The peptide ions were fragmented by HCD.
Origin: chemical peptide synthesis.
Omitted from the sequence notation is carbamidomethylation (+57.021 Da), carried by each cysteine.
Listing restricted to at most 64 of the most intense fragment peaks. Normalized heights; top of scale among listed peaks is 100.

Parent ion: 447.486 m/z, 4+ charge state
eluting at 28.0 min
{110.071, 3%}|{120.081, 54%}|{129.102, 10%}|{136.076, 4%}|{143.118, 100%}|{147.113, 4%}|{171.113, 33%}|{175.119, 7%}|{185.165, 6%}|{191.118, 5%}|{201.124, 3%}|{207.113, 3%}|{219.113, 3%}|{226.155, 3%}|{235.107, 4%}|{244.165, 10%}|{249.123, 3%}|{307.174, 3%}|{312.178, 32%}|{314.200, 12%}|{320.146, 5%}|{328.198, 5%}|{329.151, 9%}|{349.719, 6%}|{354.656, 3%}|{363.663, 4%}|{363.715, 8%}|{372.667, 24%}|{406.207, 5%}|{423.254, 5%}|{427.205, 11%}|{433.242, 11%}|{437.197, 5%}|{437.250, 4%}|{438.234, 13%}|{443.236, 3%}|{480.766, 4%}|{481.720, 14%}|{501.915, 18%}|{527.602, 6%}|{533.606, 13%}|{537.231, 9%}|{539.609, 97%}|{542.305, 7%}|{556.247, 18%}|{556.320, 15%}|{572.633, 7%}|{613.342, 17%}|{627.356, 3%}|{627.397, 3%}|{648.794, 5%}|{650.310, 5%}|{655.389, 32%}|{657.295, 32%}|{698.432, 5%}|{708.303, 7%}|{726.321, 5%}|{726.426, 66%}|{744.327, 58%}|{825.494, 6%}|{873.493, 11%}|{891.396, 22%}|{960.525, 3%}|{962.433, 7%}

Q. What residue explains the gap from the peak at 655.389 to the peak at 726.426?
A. Gap 71.037: alanine (A), residue mass 71.037.

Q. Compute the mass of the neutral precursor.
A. It comes to 1785.915 Da, via (m/z − 1.00728) × 4.

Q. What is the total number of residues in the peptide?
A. Peptide length = 17 residues.

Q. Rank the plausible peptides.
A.
1. AVLSRAGAVAFSTEDHR: very strong

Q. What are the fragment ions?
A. 110.071 immonium H; 120.081 immonium F; 143.118 a(2); 171.113 b(2); 175.119 y(1); 191.118 internal-AF-CO; 201.124 internal-LS; 207.113 internal-FS-CO; 219.113 internal-AF; 235.107 internal-FS; 312.178 y(2); 320.146 y(5)-H2O++; 328.198 b(7)++; 329.151 y(5)++; 363.663 y(6)-H2O++; 363.715 b(8)++; 372.667 y(6)++; 427.205 y(3); 437.197 y(7)-H2O++; 481.720 y(8)++; 501.915 y(14)+++; 539.609 y(15)+++; 556.247 y(4); 572.633 y(16)+++; 627.397 a(7); 655.389 b(7); 657.295 y(5); 698.432 a(8); 726.321 y(6)-H2O; 726.426 b(8); 744.327 y(6); 825.494 b(9); 891.396 y(7); 962.433 y(8)

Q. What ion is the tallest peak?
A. That's a(2) at m/z 143.118, in other words the first 2 residues (AV), charge 1+, minus CO.